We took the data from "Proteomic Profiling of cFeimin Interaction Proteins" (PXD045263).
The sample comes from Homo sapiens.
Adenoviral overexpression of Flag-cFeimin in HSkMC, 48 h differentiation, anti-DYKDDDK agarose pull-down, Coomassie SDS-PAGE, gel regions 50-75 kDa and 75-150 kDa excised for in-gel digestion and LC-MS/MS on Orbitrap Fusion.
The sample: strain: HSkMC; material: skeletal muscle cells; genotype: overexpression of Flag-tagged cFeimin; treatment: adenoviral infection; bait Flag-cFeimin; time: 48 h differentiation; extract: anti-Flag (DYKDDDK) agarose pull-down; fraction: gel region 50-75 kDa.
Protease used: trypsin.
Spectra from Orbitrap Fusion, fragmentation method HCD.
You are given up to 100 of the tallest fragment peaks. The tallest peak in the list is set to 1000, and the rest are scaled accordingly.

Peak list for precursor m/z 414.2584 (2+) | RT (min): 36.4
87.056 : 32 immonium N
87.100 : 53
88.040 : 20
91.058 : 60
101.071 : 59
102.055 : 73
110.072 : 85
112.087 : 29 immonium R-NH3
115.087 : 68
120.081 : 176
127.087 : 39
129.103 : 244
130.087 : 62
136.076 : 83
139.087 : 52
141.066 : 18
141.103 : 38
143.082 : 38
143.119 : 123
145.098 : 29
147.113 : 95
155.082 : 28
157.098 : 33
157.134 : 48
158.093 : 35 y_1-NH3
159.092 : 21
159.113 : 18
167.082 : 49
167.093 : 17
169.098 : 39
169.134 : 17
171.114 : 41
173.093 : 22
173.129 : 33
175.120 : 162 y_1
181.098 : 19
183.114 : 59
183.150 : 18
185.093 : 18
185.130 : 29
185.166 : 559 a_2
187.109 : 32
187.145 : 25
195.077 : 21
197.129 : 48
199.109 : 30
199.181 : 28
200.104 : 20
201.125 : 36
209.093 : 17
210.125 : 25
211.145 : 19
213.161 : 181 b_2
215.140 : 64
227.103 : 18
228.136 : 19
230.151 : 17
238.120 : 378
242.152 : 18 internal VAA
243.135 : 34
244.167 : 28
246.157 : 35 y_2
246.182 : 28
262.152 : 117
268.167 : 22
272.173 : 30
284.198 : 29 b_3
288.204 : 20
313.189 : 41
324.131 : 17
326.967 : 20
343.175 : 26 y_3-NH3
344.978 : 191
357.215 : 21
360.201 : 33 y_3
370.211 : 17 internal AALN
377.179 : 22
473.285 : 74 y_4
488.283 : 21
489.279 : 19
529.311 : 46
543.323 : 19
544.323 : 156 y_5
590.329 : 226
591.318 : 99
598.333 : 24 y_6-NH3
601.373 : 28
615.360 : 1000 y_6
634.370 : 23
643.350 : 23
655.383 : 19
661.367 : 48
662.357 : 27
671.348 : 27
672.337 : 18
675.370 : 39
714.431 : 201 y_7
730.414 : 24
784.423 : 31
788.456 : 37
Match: IVAALNAR, very high
Modified residues: none; Calculated monoisotopic mass: 826.5025 Da; Mass error: -0.3 ppm; Share of listed intensity explained: 39%; Bonds covered: 7 of 7; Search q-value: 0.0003; Protein match: WD repeat-containing protein 46 (WDR46, O15213); Location: 309-316; Precursor neutral mass: 826.502 Da; Residues whose order the peaks leave open: none